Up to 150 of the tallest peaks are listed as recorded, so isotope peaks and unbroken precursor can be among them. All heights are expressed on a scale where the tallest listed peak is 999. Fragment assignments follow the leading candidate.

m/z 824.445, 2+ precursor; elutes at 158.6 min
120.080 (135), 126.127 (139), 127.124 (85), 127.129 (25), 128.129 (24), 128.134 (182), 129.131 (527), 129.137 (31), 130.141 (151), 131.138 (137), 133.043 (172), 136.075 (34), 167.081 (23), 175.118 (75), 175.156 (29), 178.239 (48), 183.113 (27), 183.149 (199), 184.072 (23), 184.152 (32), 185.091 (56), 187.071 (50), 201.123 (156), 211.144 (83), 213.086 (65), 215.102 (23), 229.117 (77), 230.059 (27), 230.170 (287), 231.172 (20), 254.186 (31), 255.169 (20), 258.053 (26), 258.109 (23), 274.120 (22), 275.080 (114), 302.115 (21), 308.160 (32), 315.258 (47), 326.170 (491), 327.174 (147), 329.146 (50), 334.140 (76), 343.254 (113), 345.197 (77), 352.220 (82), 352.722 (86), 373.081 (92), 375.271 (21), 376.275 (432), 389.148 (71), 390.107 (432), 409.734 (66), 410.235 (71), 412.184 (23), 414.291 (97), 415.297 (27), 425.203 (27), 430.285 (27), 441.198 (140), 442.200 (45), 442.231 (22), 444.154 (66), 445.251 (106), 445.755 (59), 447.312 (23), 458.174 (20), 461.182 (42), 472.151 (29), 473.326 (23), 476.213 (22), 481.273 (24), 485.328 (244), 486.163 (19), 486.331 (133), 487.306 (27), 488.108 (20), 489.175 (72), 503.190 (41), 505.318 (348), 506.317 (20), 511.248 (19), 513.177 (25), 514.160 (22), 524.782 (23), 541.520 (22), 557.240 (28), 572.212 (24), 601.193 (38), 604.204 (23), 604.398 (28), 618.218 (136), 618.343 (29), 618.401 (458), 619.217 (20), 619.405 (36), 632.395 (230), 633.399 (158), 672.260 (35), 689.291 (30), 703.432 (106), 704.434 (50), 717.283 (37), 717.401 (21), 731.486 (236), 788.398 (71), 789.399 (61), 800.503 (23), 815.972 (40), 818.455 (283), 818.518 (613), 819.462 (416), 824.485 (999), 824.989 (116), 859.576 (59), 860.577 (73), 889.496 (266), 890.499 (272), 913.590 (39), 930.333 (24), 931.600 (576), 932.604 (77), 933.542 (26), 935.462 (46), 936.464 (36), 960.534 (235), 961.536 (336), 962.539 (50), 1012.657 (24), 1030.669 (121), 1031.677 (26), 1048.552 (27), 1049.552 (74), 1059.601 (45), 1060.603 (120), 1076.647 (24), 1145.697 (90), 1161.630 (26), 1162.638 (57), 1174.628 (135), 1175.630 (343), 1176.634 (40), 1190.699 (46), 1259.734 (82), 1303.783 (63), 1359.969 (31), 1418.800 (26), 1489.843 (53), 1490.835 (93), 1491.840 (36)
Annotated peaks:
mz,ion
376.275,y1
505.318,y2
618.401,y3
731.486,y4
818.518,y5
931.600,y6
1030.669,y7
1145.697,y8
1259.734,y9
229.117,b2
389.148,b3
503.190,b4
618.218,b5
717.283,b6
487.306,y2-H2O
800.503,y5-H2O
913.590,y6-H2O
1012.657,y7-H2O
486.163,b4-NH3
601.193,b5-NH3
201.123,a2
689.291,a6
329.146,internal-NDV
390.107,internal-C[+57.0215]ND
442.231,internal-NDVL
489.175,internal-C[+57.0215]NDV
133.043,imm. C(cam)
230.170,whole tag
126.127,reporter
127.124,reporter
127.129,reporter
128.129,reporter
128.134,reporter
129.131,reporter
129.137,reporter
130.141,reporter
131.138,reporter
231.172,whole tag iso1
506.317,y2 iso1
619.217,b5 iso1
619.405,y3 iso1
932.604,y6 iso1
1031.677,y7 iso1
ID: DIC[+57.0215]NDVLSLLEK[+229.1629]
Confidence: near certain, 99%
Alternatives: n/a
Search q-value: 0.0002
Order taken from the database: D1-I2

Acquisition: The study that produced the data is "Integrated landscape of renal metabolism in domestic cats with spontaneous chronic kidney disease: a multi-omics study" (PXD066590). Sample from Felis catus. Experimental condition: material: kidney cortex. Proteolysis was carried out with trypsin. The data come from Orbitrap Fusion Lumos.